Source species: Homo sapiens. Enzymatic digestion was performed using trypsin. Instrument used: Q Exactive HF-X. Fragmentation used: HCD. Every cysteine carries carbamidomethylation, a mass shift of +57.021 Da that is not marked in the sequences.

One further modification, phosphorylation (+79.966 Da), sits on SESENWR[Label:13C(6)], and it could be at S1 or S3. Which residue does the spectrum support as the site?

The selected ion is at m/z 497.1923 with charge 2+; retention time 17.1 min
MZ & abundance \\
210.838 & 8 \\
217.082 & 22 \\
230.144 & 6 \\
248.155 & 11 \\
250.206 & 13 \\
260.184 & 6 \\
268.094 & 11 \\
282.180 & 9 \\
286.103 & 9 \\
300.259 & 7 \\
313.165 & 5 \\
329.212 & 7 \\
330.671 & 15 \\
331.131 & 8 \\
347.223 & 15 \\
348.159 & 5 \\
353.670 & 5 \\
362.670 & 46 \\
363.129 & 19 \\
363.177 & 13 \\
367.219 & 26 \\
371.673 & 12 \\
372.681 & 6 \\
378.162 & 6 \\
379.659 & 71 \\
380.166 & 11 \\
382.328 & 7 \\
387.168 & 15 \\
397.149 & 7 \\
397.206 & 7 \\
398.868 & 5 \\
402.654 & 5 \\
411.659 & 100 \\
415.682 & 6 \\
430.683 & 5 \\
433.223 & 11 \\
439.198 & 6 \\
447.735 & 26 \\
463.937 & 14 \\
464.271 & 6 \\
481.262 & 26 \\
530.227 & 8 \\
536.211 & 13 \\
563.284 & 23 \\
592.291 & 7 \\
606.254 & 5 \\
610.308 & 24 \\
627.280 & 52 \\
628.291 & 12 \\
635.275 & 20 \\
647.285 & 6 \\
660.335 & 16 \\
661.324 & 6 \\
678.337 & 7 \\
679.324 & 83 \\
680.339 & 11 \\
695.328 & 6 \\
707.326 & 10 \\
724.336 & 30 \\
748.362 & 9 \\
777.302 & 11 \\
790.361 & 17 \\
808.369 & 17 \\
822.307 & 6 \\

S3 fits b_2+ at 217.082 and y_5+ at 777.302; the alternative, S1, fails to. The modification is on S3: SES[Phospho]ENWR[Label:13C(6)].

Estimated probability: 99%
Fragment matches:
  367.219 y_2+
  481.262 y_3+
  610.308 y_4+
  777.302 y_5+
  217.082 b_2+
  592.291 y_4-H2O+
  679.324 y_5-H3PO4+
  808.369 y_6-H3PO4+
  286.103 b_3-H3PO4+